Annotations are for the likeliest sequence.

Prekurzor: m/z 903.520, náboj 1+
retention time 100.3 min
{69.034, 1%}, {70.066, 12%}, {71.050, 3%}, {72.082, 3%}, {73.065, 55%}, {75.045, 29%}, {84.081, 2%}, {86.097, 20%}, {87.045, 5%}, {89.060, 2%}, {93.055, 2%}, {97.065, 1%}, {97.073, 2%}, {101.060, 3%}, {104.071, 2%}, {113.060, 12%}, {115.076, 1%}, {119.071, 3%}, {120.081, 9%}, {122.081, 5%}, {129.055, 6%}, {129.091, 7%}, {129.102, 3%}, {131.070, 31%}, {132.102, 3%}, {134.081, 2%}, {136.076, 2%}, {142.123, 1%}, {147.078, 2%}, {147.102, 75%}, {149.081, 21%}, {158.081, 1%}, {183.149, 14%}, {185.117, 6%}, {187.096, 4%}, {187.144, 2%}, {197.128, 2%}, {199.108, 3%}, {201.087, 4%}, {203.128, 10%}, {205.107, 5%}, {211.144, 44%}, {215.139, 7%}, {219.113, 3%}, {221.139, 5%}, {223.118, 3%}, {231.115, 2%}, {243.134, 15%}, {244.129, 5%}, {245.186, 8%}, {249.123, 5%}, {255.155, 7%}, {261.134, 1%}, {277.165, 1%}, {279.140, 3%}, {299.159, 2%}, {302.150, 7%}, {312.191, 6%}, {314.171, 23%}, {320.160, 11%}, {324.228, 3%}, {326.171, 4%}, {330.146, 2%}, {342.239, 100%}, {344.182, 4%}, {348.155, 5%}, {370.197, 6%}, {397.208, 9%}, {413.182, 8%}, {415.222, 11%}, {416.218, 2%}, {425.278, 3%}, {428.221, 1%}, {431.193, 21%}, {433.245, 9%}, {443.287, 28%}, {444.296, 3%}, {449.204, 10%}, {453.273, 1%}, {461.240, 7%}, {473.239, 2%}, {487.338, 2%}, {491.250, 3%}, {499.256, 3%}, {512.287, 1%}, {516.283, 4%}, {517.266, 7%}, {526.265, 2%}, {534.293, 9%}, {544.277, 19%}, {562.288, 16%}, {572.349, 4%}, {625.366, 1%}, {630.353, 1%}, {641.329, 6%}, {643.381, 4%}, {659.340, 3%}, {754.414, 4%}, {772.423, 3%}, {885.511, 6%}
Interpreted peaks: 132.102 is y(1) +L, 245.186 is y(2) +L, 342.239 is y(3) +P, 443.287 is y(4) +T, 243.134 is b(2) +IE, 314.171 is b(3) +A, 461.240 is b(4) +F, 562.288 is b(5) +T, 659.340 is b(6) +P, 772.423 is b(7) +L, 324.228 is y(3)-H2O, 425.278 is y(4)-H2O, 572.349 is y(5)-H2O, 643.381 is y(6)-H2O, 544.277 is b(5)-H2O, 641.329 is b(6)-H2O, 754.414 is b(7)-H2O, 215.139 is a(2), 433.245 is a(4), 534.293 is a(5), 885.511 is precursor-H2O, 302.150 is int(AFT-H2O), 312.191 is int(TPL), 320.160 is int(AFT), 330.146 is int(EAF-H2O), 348.155 is int(EAF), 449.204 is int(EAFT), 70.066 is imm(P), 86.097 is imm(L/I), 120.081 is imm(F)
Proposed sequence: IEAFTPLL (0.99)
PTMs: none
Matched intensity: 41%
Bond coverage: 6 of 7
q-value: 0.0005
From protein: DNA polymerase alpha subunit B (POLA2, Q14181)
Residues: 237-244
Taxon: Homo sapiens
Neutral mass: 902.513 Da

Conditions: Organism(s): Homo sapiens. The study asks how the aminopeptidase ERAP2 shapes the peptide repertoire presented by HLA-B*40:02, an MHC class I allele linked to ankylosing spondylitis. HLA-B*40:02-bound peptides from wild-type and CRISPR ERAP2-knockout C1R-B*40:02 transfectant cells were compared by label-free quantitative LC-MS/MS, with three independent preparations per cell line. Experimental condition: strain: HMy2.C1R transfected with HLA-B*40:02; material: B lymphoblastoid cells; extract: HLA class I-bound peptides (W6/32 immunoaffinity, acid elution). Keep in mind that nobody digested this sample with a protease before measuring it. Fragmentation was carried out by HCD, with Q Exactive as the instrument.